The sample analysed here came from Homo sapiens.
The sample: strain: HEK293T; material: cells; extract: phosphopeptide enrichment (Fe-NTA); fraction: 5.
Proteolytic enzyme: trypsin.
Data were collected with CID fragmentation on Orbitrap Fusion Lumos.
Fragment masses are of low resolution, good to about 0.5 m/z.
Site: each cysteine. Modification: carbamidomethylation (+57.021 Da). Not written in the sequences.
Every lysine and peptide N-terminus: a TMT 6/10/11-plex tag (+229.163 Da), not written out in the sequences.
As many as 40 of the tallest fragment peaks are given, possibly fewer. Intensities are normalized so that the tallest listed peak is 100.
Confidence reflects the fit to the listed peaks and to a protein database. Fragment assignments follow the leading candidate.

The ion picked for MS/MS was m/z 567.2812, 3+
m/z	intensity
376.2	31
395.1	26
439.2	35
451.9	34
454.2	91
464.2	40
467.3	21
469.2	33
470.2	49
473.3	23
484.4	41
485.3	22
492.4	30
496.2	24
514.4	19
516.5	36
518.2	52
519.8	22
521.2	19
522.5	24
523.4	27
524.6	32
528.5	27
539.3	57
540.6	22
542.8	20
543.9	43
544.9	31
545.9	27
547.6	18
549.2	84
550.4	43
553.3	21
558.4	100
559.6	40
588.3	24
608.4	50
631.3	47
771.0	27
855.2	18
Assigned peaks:
m/z 439.2: y3 +S(+79.97)PR
m/z 855.2: y7
m/z 451.9: b8^2+
m/z 516.5: b9^2+ +E
m/z 631.3: b11^2+ +MV
m/z 521.2: y4-NH3
Proposed sequence: SGLSSALGEMVS(+79.97)PR (90%)
PTMs: phosphorylation on S12
Elemental formula: C65[13C]4H120N18[15N]O26PS
Matched intensity: 13%
Cleavages seen: 4 of 13
Protein: Centrosome and spindle pole-associated protein 1 (CSPP1, Q1MSJ5)
Position in protein: 516-529
Precursor neutral mass: 1698.822 Da
Order not fixed by the main ion series: S1-L7, M10-V11, S12-R14